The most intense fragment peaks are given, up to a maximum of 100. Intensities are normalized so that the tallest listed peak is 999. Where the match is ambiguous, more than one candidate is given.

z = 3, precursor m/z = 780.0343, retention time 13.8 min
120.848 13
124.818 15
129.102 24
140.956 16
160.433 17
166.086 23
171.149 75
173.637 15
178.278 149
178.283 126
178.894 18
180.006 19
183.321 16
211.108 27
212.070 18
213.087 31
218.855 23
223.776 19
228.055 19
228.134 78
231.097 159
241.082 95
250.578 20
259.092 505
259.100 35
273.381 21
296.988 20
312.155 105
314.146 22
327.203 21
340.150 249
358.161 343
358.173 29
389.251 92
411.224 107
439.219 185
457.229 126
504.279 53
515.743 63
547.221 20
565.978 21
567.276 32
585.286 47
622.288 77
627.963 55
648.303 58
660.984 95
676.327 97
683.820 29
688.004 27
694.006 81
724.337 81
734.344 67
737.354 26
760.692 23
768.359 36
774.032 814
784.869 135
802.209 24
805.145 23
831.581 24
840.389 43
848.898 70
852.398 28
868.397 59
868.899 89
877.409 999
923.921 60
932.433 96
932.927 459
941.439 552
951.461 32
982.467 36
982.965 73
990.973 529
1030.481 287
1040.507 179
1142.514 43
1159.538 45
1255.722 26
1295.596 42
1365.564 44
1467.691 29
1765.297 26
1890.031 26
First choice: EEVVQGQTTAHQPQEGDDNKK
Estimated probability: 99%
Other contenders: none
Formula: C95H152N30O39 | Theoretical neutral mass: 2337.0833 Da | Share of listed intensity explained: 80% | Backbone bonds with an ion: 13 of 20 | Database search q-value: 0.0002 | Protein's organism: Bacillus subtilis | Observed mass: 2337.081 Da | Residues whose order the peaks leave open: H11-Q12, P13-E15, G16-D17, N19-K21
Assignments: y3 389.251; y4 504.279; y6 676.327; y9 1030.481; y9++ 515.743; y11 1295.596; y11++ 648.303; y12++ 683.820; y13 1467.691; y13++ 734.344; y14++ 784.869; y15++ 848.898; y16++ 877.409; y17++ 941.439; y18++ 990.973; y18+++ 660.984; y19++ 1040.507; y19+++ 694.006; b2 259.092; b3 358.161; b4 457.229; b5 585.286; y1-H2O 129.102; y15-NH3++ 840.389; y16-H2O++ 868.397; y16-NH3++ 868.899; y17-H2O++ 932.433; y17-NH3++ 932.927; y18-NH3++ 982.467; b2-H2O 241.082; b3-H2O 340.150; b4-H2O 439.219; b5-H2O 567.276; a2 231.097; p-H2O+++ 774.032; int. VQ 228.134; int. QGQ 314.146; int. VVQ 327.203; int. DNK 358.173; y18-NH3++ isotope 982.965

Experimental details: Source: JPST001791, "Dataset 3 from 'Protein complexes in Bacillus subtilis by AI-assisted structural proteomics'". The analysed material came from Bacillus subtilis subsp. subtilis str. 168. Sample conditions: strain: 168; material: cells, soluble proteome; treatment: in-cell crosslinking with DSSO; extract: crosslinked peptides enriched by cation exchange and size exclusion chromatography. The enzyme used for digestion was trypsin. The data come from Orbitrap Fusion Lumos.